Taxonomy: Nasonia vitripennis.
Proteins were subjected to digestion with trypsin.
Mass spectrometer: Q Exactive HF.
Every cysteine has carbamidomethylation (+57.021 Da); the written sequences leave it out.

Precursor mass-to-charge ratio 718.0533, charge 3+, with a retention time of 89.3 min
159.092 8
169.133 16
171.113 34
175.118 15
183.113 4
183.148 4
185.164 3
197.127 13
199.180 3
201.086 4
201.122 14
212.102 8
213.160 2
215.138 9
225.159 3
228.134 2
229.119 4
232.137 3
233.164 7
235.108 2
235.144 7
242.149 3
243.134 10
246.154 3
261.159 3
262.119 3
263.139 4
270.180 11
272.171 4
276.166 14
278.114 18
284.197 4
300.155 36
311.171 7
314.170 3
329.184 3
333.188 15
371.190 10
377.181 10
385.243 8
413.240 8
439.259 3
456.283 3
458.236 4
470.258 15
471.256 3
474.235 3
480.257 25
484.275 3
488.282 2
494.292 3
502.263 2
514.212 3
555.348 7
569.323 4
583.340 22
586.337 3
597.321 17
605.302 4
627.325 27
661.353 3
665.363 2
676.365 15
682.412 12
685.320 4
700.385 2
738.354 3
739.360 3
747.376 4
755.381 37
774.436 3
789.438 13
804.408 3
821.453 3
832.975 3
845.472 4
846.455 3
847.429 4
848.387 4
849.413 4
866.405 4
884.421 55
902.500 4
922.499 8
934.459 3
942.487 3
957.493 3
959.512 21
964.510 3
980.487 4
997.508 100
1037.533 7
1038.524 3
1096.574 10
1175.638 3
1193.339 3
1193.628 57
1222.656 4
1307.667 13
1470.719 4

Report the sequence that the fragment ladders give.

The 3+ precursor ion, m/z 718.0533, has neutral mass 2151.138 Da.

y series, C-terminal end first, starting from the mass of water plus a proton (19.018):
y1 175.118: +156.100 = R
y2 246.154: +71.036 = A
y3 333.188: +87.034 = S
y4 480.257: +147.069 = F
y5 627.325: +147.068 = F
y6 755.381: +128.056 = Q
y7 884.421: +129.040 = E
y8 997.508: +113.087 = L/I
y9 1096.574: +99.066 = V
y10 1193.628: +97.054 = P
y11 1307.667: +114.039 = N
y12 1470.719: +163.052 = Y
MH+ exceeds the last y ion by 681.43, corresponding to an unread stretch

b series, N-terminal end first, starting from the mass of a proton (1.007):
b2 171.113: +170.106 = a gap that may be A + V, or G + L/I (this step gives no order)
b3 300.155: +129.042 = E
b4 413.240: +113.085 = L/I
b5 470.258: +57.018 = G
b6 583.340: +113.082 = L/I
b7 682.412: +99.072 = V
b8 845.472: +163.060 = Y
b9 959.512: +114.040 = N

Reading, N- to C-terminus: (170.106 Da)ELGLVYNPVLEQFFSAR (unresolved stretches are given as masses). L stands for leucine or isoleucine, which have the same mass.

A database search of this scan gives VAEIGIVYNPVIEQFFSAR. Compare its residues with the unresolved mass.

Gap 170.106 -> VA (170.106)
Total: 2151.136 Da calculated, 2151.138 Da from the precursor.

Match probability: 99%
Identified fragments: 169.133 is int. PV-CO | 171.113 is b2 | 175.118 is y1 | 185.164 is int. IV-CO | 197.127 is int. PV | 201.086 is int. AE | 212.102 is int. NP | 213.160 is int. IV | 215.138 is int. EI-CO | 235.108 is int. FS | 235.144 is int. VY-CO | 243.134 is int. EI | 246.154 is y2 | 263.139 is int. VY | 270.180 is int. GIV | 278.114 is int. YN | 284.197 is int. IGI | 300.155 is b3 | 311.171 is int. NPV | 314.170 is y5++ | 333.188 is y3 | 371.190 is int. IEQ | 377.181 is int. VYN | 385.243 is a4 | 413.240 is b4 | 470.258 is b5 | 474.235 is int. VYNP | 480.257 is y4 | 555.348 is a6 | 583.340 is b6 | 597.321 is y10++ | 627.325 is y5 | 661.353 is y17+++ | 682.412 is b7 | 738.354 is y6-NH3 | 755.381 is y6 | 845.472 is b8 | 866.405 is y7-H2O | 884.421 is y7 | 942.487 is b9-NH3 | 959.512 is b9 | 980.487 is y8-NH3 | 997.508 is y8 | 1096.574 is y9 | 1193.628 is y10 | 1307.667 is y11 | 1470.719 is y12